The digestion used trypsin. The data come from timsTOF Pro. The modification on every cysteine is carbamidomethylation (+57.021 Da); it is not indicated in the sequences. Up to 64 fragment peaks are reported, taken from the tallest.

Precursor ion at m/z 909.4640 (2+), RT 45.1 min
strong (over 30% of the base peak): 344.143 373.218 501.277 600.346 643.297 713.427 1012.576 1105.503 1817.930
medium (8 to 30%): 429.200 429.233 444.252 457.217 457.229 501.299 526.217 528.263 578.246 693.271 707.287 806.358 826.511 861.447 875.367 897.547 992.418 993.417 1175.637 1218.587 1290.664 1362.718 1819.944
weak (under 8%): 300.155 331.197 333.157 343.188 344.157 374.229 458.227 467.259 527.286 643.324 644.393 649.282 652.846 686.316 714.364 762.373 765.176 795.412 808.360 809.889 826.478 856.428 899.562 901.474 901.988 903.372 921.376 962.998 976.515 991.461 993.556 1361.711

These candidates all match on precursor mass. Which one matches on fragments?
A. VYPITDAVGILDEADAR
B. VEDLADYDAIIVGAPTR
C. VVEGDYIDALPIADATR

B.

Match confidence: 99%
What each peak is: int(DLA) (300.16), b3 (344.14), y3 (373.22), int(EDLA) (429.20), a4 (429.23), y4 (444.25), b4 (457.23), y5 (501.28), b5 (528.26), y6 (600.35), b6 (643.30), y7 (713.43), y15^2+ (795.41), b7 (806.36), y8 (826.51), y9 (897.55), b8-H2O (903.37), b8 (921.38), b9 (992.42), b9 13C (993.42), y10 (1012.58), b10 (1105.50), y11 (1175.64), b11 (1218.59), y12 (1290.66), y13 (1361.71), y13 13C (1362.72), prec (1817.93)